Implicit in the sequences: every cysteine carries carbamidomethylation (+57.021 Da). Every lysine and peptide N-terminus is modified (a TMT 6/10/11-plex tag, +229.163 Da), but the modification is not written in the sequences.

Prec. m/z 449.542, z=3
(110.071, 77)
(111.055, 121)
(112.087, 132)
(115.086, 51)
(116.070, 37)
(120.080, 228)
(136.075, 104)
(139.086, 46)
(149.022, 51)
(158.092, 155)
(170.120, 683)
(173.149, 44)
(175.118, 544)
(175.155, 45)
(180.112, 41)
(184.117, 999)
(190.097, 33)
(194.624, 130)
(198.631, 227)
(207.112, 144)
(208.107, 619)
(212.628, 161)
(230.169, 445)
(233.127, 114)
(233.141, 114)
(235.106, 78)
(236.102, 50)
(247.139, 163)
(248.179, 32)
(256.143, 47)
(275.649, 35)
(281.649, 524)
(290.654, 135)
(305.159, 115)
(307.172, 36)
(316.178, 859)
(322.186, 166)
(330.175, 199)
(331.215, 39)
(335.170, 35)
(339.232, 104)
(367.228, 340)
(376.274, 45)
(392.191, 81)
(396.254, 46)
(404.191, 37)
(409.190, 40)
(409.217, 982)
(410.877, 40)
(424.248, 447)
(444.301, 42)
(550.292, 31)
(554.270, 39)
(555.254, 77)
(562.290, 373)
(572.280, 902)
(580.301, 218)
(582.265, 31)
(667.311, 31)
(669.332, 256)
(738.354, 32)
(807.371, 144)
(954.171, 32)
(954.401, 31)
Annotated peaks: imm H at 110.071, imm R-NH3 at 112.087, imm F at 120.080, imm Y at 136.075, y(1)-NH3 at 158.092, y(1) at 175.118, b(1)^2 at 184.117, int SF-CO at 207.112, b(2)^2 at 212.628, tag ion at 230.169, int SF at 235.106, b(3)-H2O^2 at 247.139, b(3)^2 at 256.143, b(4)-H3PO4^2 at 290.654, y(2)-NH3 at 305.159, y(2) at 322.186, y(5)^2 at 335.170, a(1) at 339.232, b(1) at 367.228, y(3)-NH3 at 392.191, a(2) at 396.254, y(3) at 409.217, b(2) at 424.248, y(4)-H2O at 554.270, y(4)-NH3 at 555.254, y(4) at 572.280, b(4)-H3PO4 at 580.301, y(5) at 669.332, y(6)-H3PO4 at 738.354
Proposed sequence: HGSS(ph)PYSFR
Probability correct: 0.75
Close rivals: HGS(ph)SPYSFR [0.25]
These differ only in where the modification sits.
Taxon: Chlamydomonas reinhardtii | Precursor neutral mass: 1345.604 Da

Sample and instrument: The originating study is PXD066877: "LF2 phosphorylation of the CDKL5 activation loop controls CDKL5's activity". Source organism: Chlamydomonas reinhardtii. The sample: method: TMT 6-plex, Q Exactive Plus. The proteins had been digested by trypsin. Which fragmentation method? HCD.